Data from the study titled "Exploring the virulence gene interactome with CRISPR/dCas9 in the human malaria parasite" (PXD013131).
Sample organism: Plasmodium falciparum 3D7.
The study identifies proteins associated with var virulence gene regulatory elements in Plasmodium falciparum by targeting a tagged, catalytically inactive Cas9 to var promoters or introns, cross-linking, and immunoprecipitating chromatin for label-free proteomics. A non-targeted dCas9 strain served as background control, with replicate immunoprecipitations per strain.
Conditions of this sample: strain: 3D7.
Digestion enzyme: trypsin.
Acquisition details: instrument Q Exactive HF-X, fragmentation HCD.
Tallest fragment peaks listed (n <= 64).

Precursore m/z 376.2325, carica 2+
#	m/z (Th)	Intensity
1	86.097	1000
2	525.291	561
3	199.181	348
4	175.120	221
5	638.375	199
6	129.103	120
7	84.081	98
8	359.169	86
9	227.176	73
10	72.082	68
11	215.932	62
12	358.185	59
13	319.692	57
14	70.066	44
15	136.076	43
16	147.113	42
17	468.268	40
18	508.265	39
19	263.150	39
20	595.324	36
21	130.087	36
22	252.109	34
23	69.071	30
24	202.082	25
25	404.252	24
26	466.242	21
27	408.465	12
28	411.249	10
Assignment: ILGGHVR, 0.99
Modified residues: none
Formula: C33H58N12O8
Theoretical neutral mass: 750.4501 Da
Precursor error: +0.5 ppm
Matched intensity: 78%
Bond coverage: 5 of 6
Neutral mass: 750.450 Da
Assignments: {"86.10": "Imm-L/I", "525.29": "y5", "199.18": "a2", "175.12": "y1", "638.38": "y6", "227.18": "b2", "72.08": "Imm-V", "319.69": "y6 2+", "468.27": "y4", "508.27": "y5-NH3", "263.15": "y5 2+", "252.11": "internal GGH", "411.25": "y3"}